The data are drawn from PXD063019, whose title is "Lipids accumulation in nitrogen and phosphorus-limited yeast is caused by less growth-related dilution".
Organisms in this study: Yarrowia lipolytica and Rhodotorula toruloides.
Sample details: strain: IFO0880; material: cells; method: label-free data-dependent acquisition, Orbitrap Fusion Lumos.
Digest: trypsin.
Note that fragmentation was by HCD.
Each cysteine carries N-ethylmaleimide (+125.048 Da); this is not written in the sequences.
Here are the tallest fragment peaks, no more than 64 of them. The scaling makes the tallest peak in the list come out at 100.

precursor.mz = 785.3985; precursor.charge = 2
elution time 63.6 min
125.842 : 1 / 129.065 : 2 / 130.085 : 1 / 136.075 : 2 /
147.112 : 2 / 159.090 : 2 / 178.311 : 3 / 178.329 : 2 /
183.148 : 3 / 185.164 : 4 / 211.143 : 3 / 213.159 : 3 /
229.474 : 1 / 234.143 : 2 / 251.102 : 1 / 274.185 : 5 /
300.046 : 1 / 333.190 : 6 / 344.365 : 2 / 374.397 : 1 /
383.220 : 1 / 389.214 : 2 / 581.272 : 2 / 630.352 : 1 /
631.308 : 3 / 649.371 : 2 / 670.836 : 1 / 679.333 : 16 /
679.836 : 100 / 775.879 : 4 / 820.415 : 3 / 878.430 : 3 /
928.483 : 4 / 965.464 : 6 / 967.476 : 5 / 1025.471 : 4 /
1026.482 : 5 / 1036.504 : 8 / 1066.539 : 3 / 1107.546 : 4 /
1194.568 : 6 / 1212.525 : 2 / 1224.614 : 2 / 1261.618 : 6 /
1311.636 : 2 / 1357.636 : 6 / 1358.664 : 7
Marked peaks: y2 274.185, y3 389.214, y5 649.371, y7 878.430, y8 965.464, y9 1036.504, y10 1107.546, y11 1194.568, y12 1357.636, y12++ 679.333, b2 213.159, a2 185.164, immonium Y 136.075
Potential peptides:
1. LVYSAASNDFIDVR [0.99]
Formula: C70H108N18O23
Error: -0.7 ppm
Explained intensity: 27%
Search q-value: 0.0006
Order taken from the database: L1-V2, N8-D9, F10-I11, V13-R14